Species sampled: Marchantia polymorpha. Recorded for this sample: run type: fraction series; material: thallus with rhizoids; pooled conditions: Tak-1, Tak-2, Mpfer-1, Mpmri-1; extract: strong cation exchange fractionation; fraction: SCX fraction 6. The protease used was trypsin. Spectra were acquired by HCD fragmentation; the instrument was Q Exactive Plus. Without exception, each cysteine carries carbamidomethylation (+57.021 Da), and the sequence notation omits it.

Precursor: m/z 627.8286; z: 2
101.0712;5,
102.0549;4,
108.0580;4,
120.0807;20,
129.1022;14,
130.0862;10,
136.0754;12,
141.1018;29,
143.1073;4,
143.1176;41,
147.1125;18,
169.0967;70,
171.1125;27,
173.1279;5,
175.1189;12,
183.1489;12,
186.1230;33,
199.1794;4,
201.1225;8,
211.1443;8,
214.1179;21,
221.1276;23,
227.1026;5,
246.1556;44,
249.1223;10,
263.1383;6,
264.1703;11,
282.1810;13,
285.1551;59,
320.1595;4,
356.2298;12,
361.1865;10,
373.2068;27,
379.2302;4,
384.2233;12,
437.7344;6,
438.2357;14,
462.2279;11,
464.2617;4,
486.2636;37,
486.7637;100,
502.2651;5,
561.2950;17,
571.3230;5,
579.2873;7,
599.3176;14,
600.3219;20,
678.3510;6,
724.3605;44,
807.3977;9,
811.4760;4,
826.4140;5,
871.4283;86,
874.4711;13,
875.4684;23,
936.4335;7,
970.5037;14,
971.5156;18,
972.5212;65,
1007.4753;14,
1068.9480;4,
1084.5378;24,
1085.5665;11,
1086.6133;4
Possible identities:
#1 AVNVFYVTDAR (0.99)
Mods: none | Formula: C57H87N15O17 | Calculated monoisotopic mass: 1253.6404 Da | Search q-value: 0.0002 | Organism: Marchantia polymorpha
Peak identities:
101.0712;5 <?>,
102.0549;4 <?>,
108.0580;4 <?>,
120.0807;20 <immonium F>,
129.1022;14 <?>,
130.0862;10 <?>,
136.0754;12 <immonium Y>,
141.1018;29 <?>,
143.1073;4 <?>,
143.1176;41 <a2>,
147.1125;18 <?>,
169.0967;70 <?>,
171.1125;27 <b2>,
173.1279;5 <?>,
175.1189;12 <y1>,
183.1489;12 <?>,
186.1230;33 <?>,
199.1794;4 <?>,
201.1225;8 <?>,
211.1443;8 <?>,
214.1179;21 <?>,
221.1276;23 <?>,
227.1026;5 <?>,
246.1556;44 <y2>,
249.1223;10 <?>,
263.1383;6 <?>,
264.1703;11 <?>,
282.1810;13 <?>,
285.1551;59 <b3>,
320.1595;4 <?>,
356.2298;12 <a4>,
361.1865;10 <y3>,
373.2068;27 <?>,
379.2302;4 <?>,
384.2233;12 <b4>,
437.7344;6 <?>,
438.2357;14 <?>,
462.2279;11 <y4>,
464.2617;4 <?>,
486.2636;37 <?>,
486.7637;100 <?>,
502.2651;5 <?>,
561.2950;17 <y5>,
571.3230;5 <?>,
579.2873;7 <?>,
599.3176;14 <?>,
600.3219;20 <?>,
678.3510;6 <?>,
724.3605;44 <y6>,
807.3977;9 <?>,
811.4760;4 <?>,
826.4140;5 <?>,
871.4283;86 <y7>,
874.4711;13 <?>,
875.4684;23 <?>,
936.4335;7 <?>,
970.5037;14 <y8>,
971.5156;18 <?>,
972.5212;65 <?>,
1007.4753;14 <?>,
1068.9480;4 <?>,
1084.5378;24 <y9>,
1085.5665;11 <?>,
1086.6133;4 <?>